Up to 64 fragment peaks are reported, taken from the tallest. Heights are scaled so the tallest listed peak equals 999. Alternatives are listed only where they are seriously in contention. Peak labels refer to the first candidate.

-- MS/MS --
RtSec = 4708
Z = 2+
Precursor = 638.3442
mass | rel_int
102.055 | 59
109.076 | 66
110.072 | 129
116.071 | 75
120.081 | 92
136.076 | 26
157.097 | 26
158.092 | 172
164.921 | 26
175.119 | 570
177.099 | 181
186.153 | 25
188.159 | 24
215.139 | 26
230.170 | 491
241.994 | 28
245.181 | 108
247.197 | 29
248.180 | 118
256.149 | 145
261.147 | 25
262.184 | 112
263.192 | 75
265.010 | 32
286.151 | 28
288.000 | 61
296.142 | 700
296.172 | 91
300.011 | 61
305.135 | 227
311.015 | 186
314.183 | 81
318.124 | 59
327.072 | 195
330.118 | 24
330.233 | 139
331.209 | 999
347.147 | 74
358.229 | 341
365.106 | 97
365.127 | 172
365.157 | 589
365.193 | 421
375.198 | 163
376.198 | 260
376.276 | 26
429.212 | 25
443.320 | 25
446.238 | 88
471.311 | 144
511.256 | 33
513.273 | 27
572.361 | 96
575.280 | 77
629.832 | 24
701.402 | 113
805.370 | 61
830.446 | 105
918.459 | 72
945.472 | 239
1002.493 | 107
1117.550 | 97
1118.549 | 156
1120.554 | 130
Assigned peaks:
- y1, 175.119
- y3, 331.209
- y4, 446.238
- y5, 575.280
- y7, 805.370
- y8, 918.459
- b1, 358.229
- b2, 471.311
- b3, 572.361
- b4, 701.402
- b5, 830.446
- b6, 945.472
- b7, 1002.493
- y1-17, 158.092
- y3-17, 314.183
- y4-17, 429.212
- a1, 330.233
- a2, 443.320
- p-17^2, 629.832
- imm(E), 102.055
- intact tag, 230.170
Putative IDs:
- [+229.1629]-QLTEEDGVR [fairly confident]
Chemical formula: C50[13C]4H91N14[15N]O20 | Monoisotopic mass: 1274.6669 Da | Precursor mass error: +5.4 ppm | Intensity explained: 43% | Bonds covered: 8 of 8 | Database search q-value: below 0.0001 | Source protein: Acetyl-CoA carboxylase 1 (Acaca, Q5SWU9) | Measured neutral mass: 1274.674 Da | Residues the ladder does not order: none

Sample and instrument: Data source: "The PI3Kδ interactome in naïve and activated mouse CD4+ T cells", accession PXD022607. This sample is of Mus musculus origin. Experimental condition: material: CD4+ T cell blasts; extract: streptavidin affinity purification; mixed: p110δ-AviTag vs control pull-down, unstimulated vs TCR-stimulated. Enzymatic digestion was performed using trypsin. Fragment spectra were generated by HCD and measured on Q Exactive Plus.